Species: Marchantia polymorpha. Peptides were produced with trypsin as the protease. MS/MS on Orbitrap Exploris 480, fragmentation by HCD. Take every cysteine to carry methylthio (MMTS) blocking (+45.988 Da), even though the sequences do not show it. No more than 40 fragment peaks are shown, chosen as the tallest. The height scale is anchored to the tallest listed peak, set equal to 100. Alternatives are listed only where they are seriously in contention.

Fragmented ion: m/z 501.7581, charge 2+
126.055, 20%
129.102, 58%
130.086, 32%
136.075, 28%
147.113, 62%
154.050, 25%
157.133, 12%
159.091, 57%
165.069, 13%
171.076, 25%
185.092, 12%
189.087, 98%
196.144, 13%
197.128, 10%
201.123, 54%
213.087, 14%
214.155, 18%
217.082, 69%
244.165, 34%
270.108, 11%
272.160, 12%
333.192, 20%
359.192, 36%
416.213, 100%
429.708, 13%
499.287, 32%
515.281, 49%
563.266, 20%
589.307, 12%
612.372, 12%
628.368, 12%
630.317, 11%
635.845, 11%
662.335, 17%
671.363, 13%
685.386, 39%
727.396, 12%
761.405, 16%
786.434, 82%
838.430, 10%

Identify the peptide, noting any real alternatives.
SETGLVGPDK, confident

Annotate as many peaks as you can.
147.113 y1, 359.192 y3, 416.213 y4, 515.281 y5, 628.368 y6, 685.386 y7, 786.434 y8, 217.082 b2, 129.102 y1-H2O, 130.086 y1-NH3, 189.087 a2, 185.092 internal PD-CO, 213.087 internal PD, 270.108 internal GPD, 272.160 internal TGL

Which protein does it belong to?
RNA helicase (Mp_4g08260, A0AAF6B7P4), residues 212 to 221 (shared; other genes: 1).

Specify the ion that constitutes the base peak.
The peak at m/z 416.213 comes from y4, that is, the last 4 residues (GPDK), charge 1+.